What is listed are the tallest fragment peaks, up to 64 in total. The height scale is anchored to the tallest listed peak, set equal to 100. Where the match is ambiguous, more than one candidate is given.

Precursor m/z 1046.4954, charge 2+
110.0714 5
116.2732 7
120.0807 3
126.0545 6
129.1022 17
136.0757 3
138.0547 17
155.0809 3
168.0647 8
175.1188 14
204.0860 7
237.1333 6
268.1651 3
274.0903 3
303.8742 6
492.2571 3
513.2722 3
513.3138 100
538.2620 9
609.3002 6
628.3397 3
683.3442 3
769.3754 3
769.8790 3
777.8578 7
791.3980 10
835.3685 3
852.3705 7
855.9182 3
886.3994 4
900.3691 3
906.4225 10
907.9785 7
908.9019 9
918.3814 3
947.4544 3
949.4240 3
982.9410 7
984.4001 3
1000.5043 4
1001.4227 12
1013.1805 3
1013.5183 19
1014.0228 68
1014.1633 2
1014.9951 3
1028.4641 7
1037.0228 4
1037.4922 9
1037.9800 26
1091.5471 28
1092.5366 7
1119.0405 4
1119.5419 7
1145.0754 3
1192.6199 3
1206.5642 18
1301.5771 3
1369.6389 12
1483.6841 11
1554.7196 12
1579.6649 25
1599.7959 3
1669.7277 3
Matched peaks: 175.1188 y1, 513.3138 y5, 628.3397 y6, 791.3980 y7, 906.4225 y8, 1091.5471 y10, 1206.5642 y11, 1369.6389 y12, 1483.6841 y13, 1554.7196 y14, 777.8578 y14^2, 1669.7277 y15, 835.3685 y15^2, 908.9019 y16^2, 538.2620 b4, 609.3002 b5, 886.3994 b7, 1001.4227 b8, 1301.5771 b11, 1579.6649 b13, 984.4001 b8-NH3, 1037.4922 parent-H2O^2, 1037.9800 parent-NH3^2, 268.1651 internal PVA, 120.0807 immonium F, 136.0757 immonium Y
Top candidate: KFFDANYDGKDYDPVAAR
How sure: 99%
Modifications: none
Explained intensity: 56%
Bond coverage: 12 of 17
Protein match: Microtubule-associated protein RP/EB family member 1 (MAPRE1, Q15691)
Organism: Homo sapiens
Measured neutral mass: 2090.976 Da
Stretches of unproven order: K1-F2, G9-K10, P14-A17

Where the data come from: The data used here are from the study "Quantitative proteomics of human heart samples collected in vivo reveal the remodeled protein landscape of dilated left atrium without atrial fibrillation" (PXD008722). Sample source (organism): Homo sapiens. Recorded for this sample: material: right atrium biopsy; clinical group: mitral valve regurgitation; fraction: 10. The proteins underwent trypsin digestion. These are HCD spectra acquired on Q Exactive.